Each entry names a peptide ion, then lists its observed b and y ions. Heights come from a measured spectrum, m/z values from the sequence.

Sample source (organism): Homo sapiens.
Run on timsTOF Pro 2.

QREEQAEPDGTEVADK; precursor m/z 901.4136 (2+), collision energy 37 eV
peak 561.288 100.00 <y5>
peak 1083.470 97.31 <b9>
peak 719.357 96.00 <y7>
peak 671.311 83.98 <b5>
peak 931.437 72.02 <y9>
peak 1131.516 72.02 <y11>
peak 968.443 65.33 <b8>
peak 871.390 56.01 <b7>
peak 742.348 49.34 <b6>

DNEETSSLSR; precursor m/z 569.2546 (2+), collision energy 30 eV
peak 549.299 100.00 <y5>
peak 650.347 83.69 <y6>
peak 908.432 74.07 <y8>
peak 779.389 71.97 <y7>
peak 462.267 42.26 <y4>
peak 488.162 40.58 <b4>
peak 230.077 38.92 <b2>
peak 262.151 35.57 <y2>
peak 589.210 33.06 <b5>
peak 359.120 30.96 <b3>
peak 963.390 15.89 <b9>
peak 375.235 13.39 <y3>

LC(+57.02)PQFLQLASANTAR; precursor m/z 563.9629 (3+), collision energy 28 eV
peak 532.284 100.00 <y5>
peak 788.899 74.80 <y14 2+>
peak 596.328 66.41 <y11 2+>
peak 646.302 56.49 <b5>
peak 660.357 38.94 <y12 2+>
peak 759.386 38.16 <b6>

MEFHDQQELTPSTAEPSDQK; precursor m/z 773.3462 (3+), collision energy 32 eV
peak 530.251 100.00 <y10 2+>
peak 630.272 75.29 <b10 2+>
peak 1059.495 47.97 <y10>
peak 523.206 35.25 <b8 2+>
peak 875.411 32.37 <y8>
peak 579.748 28.54 <b9 2+>
peak 703.326 27.10 <y6>
peak 772.838 22.30 <b13 2+>
peak 916.362 21.58 <b7>
peak 580.775 20.39 <y11 2+>
peak 774.363 19.91 <y7>
peak 1045.404 19.91 <b8>
peak 574.283 18.47 <y5>
peak 701.838 17.75 <y13 2+>
peak 765.868 14.87 <y14 2+>
peak 872.878 14.39 <b15 2+>
peak 722.314 14.15 <b12 2+>
peak 962.443 13.67 <y9>
peak 1158.488 13.43 <b9>
peak 477.230 13.18 <y4>
peak 637.317 12.95 <y12 2+>
peak 788.303 12.23 <b6>
peak 678.798 11.99 <b11 2+>
peak 1273.627 11.51 <y12>
peak 1029.474 11.27 <y18 2+>
peak 1259.536 11.03 <b10>
peak 458.685 8.63 <b7 2+>
peak 275.171 8.39 <y2>
peak 1160.543 7.92 <y11>
peak 660.245 5.28 <b5>
peak 955.940 5.04 <y17 2+>

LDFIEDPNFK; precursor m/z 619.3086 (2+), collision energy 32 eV
peak 749.346 100.00 <y6>
peak 505.277 78.12 <y4>
peak 862.430 63.92 <y7>
peak 620.304 60.35 <y5>
peak 1091.504 55.62 <b9>
peak 408.224 47.92 <y3>
peak 944.436 44.38 <b8>
peak 294.181 42.02 <y2>
peak 830.393 34.33 <b7>
peak 1124.526 30.76 <y9>
peak 376.187 28.39 <b3>
peak 489.271 28.39 <b4>
peak 618.313 25.44 <b5>
peak 1009.499 25.44 <y8>

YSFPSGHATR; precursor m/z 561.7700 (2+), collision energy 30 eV
peak 725.369 100.00 <y7>
peak 628.316 28.20 <y6>
peak 251.103 23.01 <b2>
peak 872.437 19.73 <y8>
peak 347.204 11.42 <y3>
peak 582.256 9.69 <b5>
peak 484.263 8.83 <y4>
peak 959.469 6.57 <y9>
peak 776.336 4.50 <b7>
peak 541.284 4.32 <y5>
peak 847.373 4.15 <b8>

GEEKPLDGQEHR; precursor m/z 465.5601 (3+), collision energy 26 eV
peak 441.220 100.00 <y3>
peak 476.236 74.27 <y8 2+>
peak 951.464 66.16 <y8>
peak 540.283 63.23 <y9 2+>
peak 604.805 62.50 <y10 2+>
peak 854.411 46.31 <y7>
peak 654.346 43.38 <b6>
peak 741.327 39.70 <y6>
peak 569.279 38.96 <y4>
peak 541.262 37.50 <b5>
peak 826.394 31.62 <b8>
peak 626.300 22.06 <y5>
peak 769.373 8.83 <b7>

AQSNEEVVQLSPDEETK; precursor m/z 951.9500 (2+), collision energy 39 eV
peak 857.400 100.00 <b8>
peak 718.325 93.41 <y6>
peak 506.246 92.29 <y4>
peak 758.332 85.69 <b7>
peak 805.357 74.71 <y7>
peak 1098.543 74.71 <b10>
peak 918.441 69.24 <y8>
peak 1145.568 67.04 <y10>
peak 659.263 65.92 <b6>
peak 1046.500 64.84 <y9>
peak 530.221 61.52 <b5>
peak 1185.575 51.66 <b11>
peak 621.273 37.35 <y5>
peak 401.178 34.06 <b4>
peak 985.458 31.86 <b9>
peak 1244.637 30.76 <y11>
peak 1502.722 29.66 <y13>

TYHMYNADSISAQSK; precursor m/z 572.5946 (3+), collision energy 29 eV
peak 520.273 100.00 <y5>
peak 726.333 44.24 <y13 2+>
peak 633.357 43.80 <y6>
peak 418.211 37.16 <y8 2+>
peak 402.177 36.72 <b3>
peak 720.389 35.84 <y7>
peak 533.218 34.96 <b4>
peak 542.214 33.62 <b9 2+>
peak 405.666 31.42 <b6 2+>
peak 362.203 30.98 <y3>
peak 906.453 30.54 <y9>
peak 498.698 23.45 <b8 2+>
peak 996.388 23.45 <b8>
peak 696.281 21.68 <b5>
peak 433.241 19.91 <y4>
peak 1083.420 18.14 <b9>
peak 810.324 15.04 <b6>
peak 835.416 13.27 <y8>
peak 881.361 10.62 <b7>

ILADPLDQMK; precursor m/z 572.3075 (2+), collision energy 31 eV
peak 917.440 100.00 <y8>
peak 731.376 32.15 <y6>
peak 846.403 20.65 <y7>
peak 521.239 12.32 <y4>
peak 406.212 10.68 <y3>
peak 413.239 8.69 <b4>
peak 1030.524 7.39 <y9>
peak 298.213 7.04 <b3>
peak 738.403 4.81 <b7>
peak 866.462 4.34 <b8>
peak 634.323 2.82 <y5>
peak 227.175 2.70 <b2>

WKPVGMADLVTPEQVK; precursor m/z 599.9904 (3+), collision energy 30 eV
peak 701.383 100.00 <y6>
peak 351.195 83.98 <y6 2+>
peak 300.671 77.98 <y5 2+>
peak 1287.661 75.00 <y12>
peak 443.218 73.00 <b8 2+>
peak 742.395 70.02 <y14 2+>
peak 600.335 68.99 <y5>
peak 770.402 62.99 <b7>
peak 1097.581 60.99 <b10>
peak 315.182 58.98 <b2>
peak 374.240 56.01 <y3>
peak 800.451 49.00 <y7>
peak 885.429 40.99 <b8>
peak 499.760 33.01 <b9 2+>
peak 699.365 32.01 <b6>
peak 913.535 28.00 <y8>
peak 1099.599 27.00 <y10>
peak 998.513 24.00 <b9>
peak 246.181 10.00 <y2>
peak 1386.730 10.00 <y13>

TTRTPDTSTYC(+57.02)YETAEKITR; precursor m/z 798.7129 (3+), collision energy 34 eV
peak 717.425 100.00 <y6>
peak 1270.610 73.88 <y10>
peak 474.261 72.71 <y8 2+>
peak 818.473 56.84 <y7>
peak 1110.579 53.42 <y9>
peak 672.331 46.58 <b6>
peak 646.388 45.46 <y5>
peak 961.458 43.19 <b9>
peak 947.516 23.86 <y8>

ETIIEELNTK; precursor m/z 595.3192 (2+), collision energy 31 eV
peak 733.373 100.00 <y6>
peak 846.457 35.50 <y7>
peak 475.287 28.78 <y4>
peak 344.182 26.42 <b3>
peak 604.330 22.08 <y5>
peak 248.160 16.24 <y2>
peak 959.541 14.50 <y8>
peak 362.203 10.61 <y3>
peak 586.308 10.61 <b5>
peak 1060.589 8.01 <y9>
peak 457.266 4.98 <b4>
peak 715.351 3.25 <b6>
peak 828.435 2.81 <b7>